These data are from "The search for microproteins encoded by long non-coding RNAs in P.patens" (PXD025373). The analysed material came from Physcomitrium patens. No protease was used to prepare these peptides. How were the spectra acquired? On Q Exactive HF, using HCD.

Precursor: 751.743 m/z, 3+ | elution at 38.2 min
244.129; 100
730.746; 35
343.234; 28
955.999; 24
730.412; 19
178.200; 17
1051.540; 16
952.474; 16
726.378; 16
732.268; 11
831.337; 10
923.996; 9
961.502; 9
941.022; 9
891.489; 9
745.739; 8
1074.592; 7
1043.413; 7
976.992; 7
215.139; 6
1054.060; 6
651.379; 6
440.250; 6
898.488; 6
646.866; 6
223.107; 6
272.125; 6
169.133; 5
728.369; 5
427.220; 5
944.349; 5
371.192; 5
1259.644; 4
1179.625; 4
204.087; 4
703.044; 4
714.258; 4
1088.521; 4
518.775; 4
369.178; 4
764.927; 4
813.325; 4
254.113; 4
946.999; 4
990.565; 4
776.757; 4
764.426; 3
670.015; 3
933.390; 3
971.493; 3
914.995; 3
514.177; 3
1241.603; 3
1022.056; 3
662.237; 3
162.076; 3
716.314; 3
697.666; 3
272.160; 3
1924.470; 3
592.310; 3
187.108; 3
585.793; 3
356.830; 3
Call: (+42.01)-TIRSPEPEVKIM(+15.99)VEKDPVK
Confidence: strong
Modifications: acetylation on the N-terminus and oxidation on M12; Chemical formula: C99H169N25O32S; Share of listed intensity explained: 41%; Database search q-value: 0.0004; Protein: Photosystem I P700 chlorophyll a apoprotein A1 (psaA, Q8MFA3); Residues: 2-20; Species: Physcomitrium patens
Fragment annotation:
244.129; 100 "?"
730.746; 35 "prec-64^3 isotope"
343.234; 28 "y3"
955.999; 24 "b16^2"
730.412; 19 "prec-64^3"
178.200; 17 "?"
1051.540; 16 "b9"
952.474; 16 "b8"
726.378; 16 "b6"
732.268; 11 "?"
831.337; 10 "?"
923.996; 9 "?"
961.502; 9 "y8"
941.022; 9 "?"
891.489; 9 "?"
745.739; 8 "prec-18^3"
1074.592; 7 "y9"
1043.413; 7 "?"
976.992; 7 "?"
215.139; 6 "?"
1054.060; 6 "b18^2"
651.379; 6 "y11^2"
440.250; 6 "y4-18"
898.488; 6 "b15^2"
646.866; 6 "b11^2"
223.107; 6 "?"
272.125; 6 "?"
169.133; 5 "?"
728.369; 5 "?"
427.220; 5 "?"
944.349; 5 "?"
371.192; 5 "?"
1259.644; 4 "?"
1179.625; 4 "?"
204.087; 4 "?"
703.044; 4 "?"
714.258; 4 "?"
1088.521; 4 "?"
518.775; 4 "?"
369.178; 4 "?"
764.927; 4 "y13^2 isotope"
813.325; 4 "?"
254.113; 4 "?"
946.999; 4 "b16-18^2"
990.565; 4 "?"
776.757; 4 "?"
764.426; 3 "y13^2"
670.015; 3 "?"
933.390; 3 "?"
971.493; 3 "?"
914.995; 3 "?"
514.177; 3 "?"
1241.603; 3 "?"
1022.056; 3 "?"
662.237; 3 "?"
162.076; 3 "?"
716.314; 3 "?"
697.666; 3 "?"
272.160; 3 "?"
1924.470; 3 "?"
592.310; 3 "?"
187.108; 3 "?"
585.793; 3 "?"
356.830; 3 "?"